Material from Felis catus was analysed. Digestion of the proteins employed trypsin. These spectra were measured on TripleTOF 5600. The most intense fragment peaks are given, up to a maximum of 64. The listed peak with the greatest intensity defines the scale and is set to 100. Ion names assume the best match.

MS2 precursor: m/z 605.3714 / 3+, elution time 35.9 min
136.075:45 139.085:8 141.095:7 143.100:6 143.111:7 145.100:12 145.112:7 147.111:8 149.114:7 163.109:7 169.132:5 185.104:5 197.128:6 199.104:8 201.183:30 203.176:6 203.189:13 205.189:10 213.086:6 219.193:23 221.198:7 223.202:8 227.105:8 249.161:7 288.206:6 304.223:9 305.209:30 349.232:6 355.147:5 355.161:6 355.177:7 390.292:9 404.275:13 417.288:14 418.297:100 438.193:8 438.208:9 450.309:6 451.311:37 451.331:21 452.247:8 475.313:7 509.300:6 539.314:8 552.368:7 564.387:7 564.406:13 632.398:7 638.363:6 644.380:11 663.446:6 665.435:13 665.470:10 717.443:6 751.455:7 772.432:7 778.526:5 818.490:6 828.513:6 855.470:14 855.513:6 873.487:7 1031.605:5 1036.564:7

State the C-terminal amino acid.
Lysine, symbol K.

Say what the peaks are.
immonium Y	136.075
intact tag	305.209
int. PEQ	355.161
a1	390.292
b1	418.297
y1	451.311
y2	564.406
b3	644.380
y3	665.435
b4	772.432
y4	778.526
b5-H2O	855.470
b5	873.487
b6	1036.564

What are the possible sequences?
(itraq8)-IPEQTYITLK(itraq8)
P(correct): 0.90

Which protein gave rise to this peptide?
FHA domain-containing protein (CEP170, A0ABI7WYP7), residues 73 to 82.

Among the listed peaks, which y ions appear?
y1, y2, y3 and y4.

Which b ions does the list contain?
b1, b3, b4, b5 and b6.